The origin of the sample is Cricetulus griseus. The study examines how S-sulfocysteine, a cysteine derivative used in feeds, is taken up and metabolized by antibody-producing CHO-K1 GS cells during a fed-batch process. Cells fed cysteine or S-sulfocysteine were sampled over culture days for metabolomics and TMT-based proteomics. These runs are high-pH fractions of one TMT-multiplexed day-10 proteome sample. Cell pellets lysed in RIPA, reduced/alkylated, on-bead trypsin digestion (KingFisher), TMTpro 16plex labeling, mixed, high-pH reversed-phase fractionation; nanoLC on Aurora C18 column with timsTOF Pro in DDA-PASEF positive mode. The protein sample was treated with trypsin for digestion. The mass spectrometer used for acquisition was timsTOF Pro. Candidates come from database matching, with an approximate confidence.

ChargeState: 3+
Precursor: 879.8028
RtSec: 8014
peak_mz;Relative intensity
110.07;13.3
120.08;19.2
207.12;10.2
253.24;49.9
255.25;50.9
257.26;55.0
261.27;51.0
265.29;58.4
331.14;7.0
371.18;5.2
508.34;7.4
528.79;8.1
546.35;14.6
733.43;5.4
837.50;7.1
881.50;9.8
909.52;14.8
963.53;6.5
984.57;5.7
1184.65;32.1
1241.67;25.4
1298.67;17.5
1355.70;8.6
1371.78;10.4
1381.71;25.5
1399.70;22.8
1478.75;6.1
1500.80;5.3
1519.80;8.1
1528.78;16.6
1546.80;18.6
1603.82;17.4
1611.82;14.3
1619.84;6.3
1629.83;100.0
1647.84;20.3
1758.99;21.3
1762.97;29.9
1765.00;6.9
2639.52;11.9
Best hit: [+304.2071]-SELVTESQM[+15.9949]QSIFTDIGK[+304.2071] (fairly high, 90%)
PTMs: a TMTpro tag on the N-terminus, oxidation on M9 and a TMTpro tag on K18
Monoisotopic mass: 2636.3864 Da
Precursor mass error: +0.1 ppm
Explained intensity: 6%
Backbone bonds with an ion: 5 of 17
Observed mass: 2636.387 Da
Order taken from the database: S1-V4, T5-E6, S7-I12, T14-I16, G17-K18
Peak identities: [(120.08, "immonium F"), (508.34, "y2"), (733.43, "b4"), (837.50, "y5"), (963.53, "b6"), (984.57, "y6")]